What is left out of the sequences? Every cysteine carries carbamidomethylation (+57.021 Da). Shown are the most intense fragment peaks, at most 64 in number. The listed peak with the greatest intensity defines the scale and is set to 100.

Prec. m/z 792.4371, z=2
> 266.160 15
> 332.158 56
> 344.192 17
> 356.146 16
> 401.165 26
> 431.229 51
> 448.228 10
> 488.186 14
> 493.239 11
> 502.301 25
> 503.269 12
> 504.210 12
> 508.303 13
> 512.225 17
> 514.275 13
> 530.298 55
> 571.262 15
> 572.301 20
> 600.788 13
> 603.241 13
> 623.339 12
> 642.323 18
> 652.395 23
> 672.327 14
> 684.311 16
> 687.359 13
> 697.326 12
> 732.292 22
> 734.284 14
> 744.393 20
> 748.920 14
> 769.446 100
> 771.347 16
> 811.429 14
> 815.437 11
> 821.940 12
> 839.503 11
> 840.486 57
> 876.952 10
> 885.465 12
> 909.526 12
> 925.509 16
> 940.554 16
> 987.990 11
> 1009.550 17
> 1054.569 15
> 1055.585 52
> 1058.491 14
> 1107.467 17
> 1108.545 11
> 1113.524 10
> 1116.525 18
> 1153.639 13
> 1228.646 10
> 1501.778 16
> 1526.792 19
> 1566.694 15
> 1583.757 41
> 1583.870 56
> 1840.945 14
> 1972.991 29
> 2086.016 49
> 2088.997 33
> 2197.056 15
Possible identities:
* SPFVVN(+0.98)VAPPLDLSK, 0.95
Chemical formula: C74H118N16O22
Backbone bonds with an ion: 7 of 14
Taxon: Homo sapiens
Measured neutral mass: 1582.860 Da
Annotated peaks: {"b3": 332.16, "b4": 431.23, "a5": 502.30, "b5": 530.30, "internal PPLDLS": 623.34, "b7": 744.39, "y14^2": 748.92, "y7": 769.45, "b8": 815.44, "y8": 840.49, "b10": 1009.55, "y10": 1054.57, "y11": 1153.64, "p": 1583.87}

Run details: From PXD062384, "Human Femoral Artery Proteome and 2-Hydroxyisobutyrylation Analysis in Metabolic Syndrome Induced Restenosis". The biological material was derived from Homo sapiens. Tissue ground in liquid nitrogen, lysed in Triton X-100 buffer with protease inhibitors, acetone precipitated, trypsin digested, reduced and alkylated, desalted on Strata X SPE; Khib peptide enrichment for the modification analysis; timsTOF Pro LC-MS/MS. Proteolysis: trypsin. The mass spectrometer used for acquisition was timsTOF Pro. Fragment m/z values are singly charged equivalents where a charge could be assigned, and as recorded otherwise.